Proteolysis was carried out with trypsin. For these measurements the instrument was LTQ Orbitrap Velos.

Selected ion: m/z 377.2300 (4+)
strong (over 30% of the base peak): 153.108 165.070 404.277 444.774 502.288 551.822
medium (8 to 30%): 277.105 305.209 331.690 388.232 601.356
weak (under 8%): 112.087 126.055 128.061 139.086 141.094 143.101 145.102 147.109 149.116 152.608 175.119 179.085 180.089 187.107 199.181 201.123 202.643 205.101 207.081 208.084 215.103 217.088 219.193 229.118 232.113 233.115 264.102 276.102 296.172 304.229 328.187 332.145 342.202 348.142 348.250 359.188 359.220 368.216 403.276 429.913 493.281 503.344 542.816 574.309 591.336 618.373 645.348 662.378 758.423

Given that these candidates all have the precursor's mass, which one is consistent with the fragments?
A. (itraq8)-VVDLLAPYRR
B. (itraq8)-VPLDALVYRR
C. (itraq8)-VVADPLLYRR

(itraq8)-VVDLLAPYRR, option A.

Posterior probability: 0.99
Fragment annotation:
| m/z | ion |
|---|---|
| 175.12 | y1 |
| 591.34 | y4 |
| 296.17 | y4++ |
| 662.38 | y5 |
| 331.69 | y5++ |
| 388.23 | y6++ |
| 444.77 | y7++ |
| 502.29 | y8++ |
| 551.82 | y9++ |
| 368.22 | y9+++ |
| 404.28 | b1 |
| 503.34 | b2 |
| 618.37 | b3 |
| 574.31 | y4-NH3 |
| 645.35 | y5-NH3 |
| 758.42 | y6-NH3 |
| 493.28 | y8-H2O++ |
| 542.82 | y9-H2O++ |
| 187.11 | int VD-CO |
| 201.12 | int DL-CO |
| 215.10 | int VD |
| 229.12 | int DL |
| 328.19 | int VDL |
| 342.20 | int DLL |
| 112.09 | immonium R-NH3 |